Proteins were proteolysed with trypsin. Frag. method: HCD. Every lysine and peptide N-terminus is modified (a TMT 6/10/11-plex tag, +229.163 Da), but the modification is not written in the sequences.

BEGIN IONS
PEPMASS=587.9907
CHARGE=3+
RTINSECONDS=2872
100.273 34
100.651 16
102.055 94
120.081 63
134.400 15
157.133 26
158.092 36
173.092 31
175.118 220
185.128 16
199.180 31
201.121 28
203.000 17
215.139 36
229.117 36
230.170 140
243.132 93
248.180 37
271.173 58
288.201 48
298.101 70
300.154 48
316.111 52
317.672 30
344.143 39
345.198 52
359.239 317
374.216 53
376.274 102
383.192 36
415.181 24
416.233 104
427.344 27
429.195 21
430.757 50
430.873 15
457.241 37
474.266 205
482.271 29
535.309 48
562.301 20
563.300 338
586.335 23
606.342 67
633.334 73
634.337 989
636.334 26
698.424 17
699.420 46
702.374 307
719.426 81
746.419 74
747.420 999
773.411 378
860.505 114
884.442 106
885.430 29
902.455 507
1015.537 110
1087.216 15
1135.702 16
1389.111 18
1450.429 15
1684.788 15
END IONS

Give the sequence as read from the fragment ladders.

Precursor m/z = 587.9907, charge = 3+, neutral mass = 1760.950 Da.

With water plus a proton (19.018) as the starting point, the y ladder from the C-terminus reads:
y1 175.118: +156.100 = R
y2 288.201: +113.083 = L/I
y3 359.239: +71.038 = A
y4 474.266: +115.027 = D
y6 702.374: +228.108 = perhaps D + L/I, or E + V, or M + P (order unknown)
y7 773.411: +71.037 = A
y8 902.455: +129.044 = E
y9 1015.537: +113.082 = L/I
The gap from the last y ion to the whole peptide (MH+) is 746.42, which corresponds to residues not identified by this step

We read the b series from the N-terminus, starting from a proton (1.007):
b1 345.198: +344.191 = D with the terminal +229.16
b2 416.233: +71.035 = A
b3 563.300: +147.067 = F
b4 634.337: +71.037 = A
b5 747.420: +113.083 = L/I
b6 860.505: +113.085 = L/I

That gives DAFALLEA[gap 228.108]DALR; these steps do not settle the rest. Leu and Ile weigh the same, so both are written L.

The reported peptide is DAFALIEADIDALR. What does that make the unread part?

Gap 228.108 -> DI (228.111)
Total: 1760.951 Da calculated, 1760.950 Da from the precursor.

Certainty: 0.90
Fragment assignments:
102.055: imm. E
120.081: imm. F
157.133: internal-AL-CO
158.092: y1-NH3
175.118: y1
185.128: internal-AL
201.121: internal-DI-CO
215.139: internal-IE-CO
229.117: internal-DI
230.170: whole tag
243.132: internal-IE
271.173: y2-NH3
288.201: y2
298.101: internal-EAD-H2O
300.154: internal-ADI
316.111: internal-EAD
344.143: internal-DID
345.198: b1
359.239: y3
415.181: internal-ADID
416.233: b2
429.195: internal-IEAD
457.241: y4-NH3
474.266: y4
535.309: a3
563.300: b3
606.342: a4
634.337: b4
702.374: y6
719.426: a5
747.420: b5
773.411: y7
860.505: b6
884.442: y8-H2O
885.430: y8-NH3
902.455: y8
1015.537: y9